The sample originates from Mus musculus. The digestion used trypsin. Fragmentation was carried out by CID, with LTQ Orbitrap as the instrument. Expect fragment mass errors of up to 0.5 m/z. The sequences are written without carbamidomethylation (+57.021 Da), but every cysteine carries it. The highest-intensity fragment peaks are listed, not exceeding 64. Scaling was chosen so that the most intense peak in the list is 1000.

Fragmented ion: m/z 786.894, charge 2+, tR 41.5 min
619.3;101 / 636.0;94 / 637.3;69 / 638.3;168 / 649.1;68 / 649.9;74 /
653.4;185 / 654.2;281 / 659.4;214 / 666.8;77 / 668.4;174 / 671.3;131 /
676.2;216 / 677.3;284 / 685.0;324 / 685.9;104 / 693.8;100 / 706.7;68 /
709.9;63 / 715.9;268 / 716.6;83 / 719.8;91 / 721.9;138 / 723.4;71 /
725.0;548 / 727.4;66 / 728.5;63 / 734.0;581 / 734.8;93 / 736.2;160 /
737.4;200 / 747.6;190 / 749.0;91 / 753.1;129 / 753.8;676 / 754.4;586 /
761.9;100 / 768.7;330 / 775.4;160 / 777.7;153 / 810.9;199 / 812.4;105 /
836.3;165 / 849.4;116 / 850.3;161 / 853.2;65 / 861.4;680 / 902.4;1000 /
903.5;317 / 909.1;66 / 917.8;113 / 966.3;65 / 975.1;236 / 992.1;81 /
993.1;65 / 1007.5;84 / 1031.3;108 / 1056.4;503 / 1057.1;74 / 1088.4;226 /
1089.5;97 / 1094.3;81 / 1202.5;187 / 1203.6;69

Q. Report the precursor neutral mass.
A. 1571.773 Da, the result of (m/z minus 1.00728) times 2.

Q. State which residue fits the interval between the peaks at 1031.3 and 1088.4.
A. The distance between the peaks is 57.1, which fits the residue mass of glycine (G), 57.0.

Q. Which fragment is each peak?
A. 676.2 y6, 902.4 y8, 1031.3 y9, 1088.4 y10, 1202.5 y11, 693.8 y13 2+, 671.3 b7, 903.5 y8 13C, 1089.5 y10 13C, 1203.6 y11 13C

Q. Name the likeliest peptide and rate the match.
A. GEALNGEPELDLTSK
Estimated confidence: 99%
Runners-up: none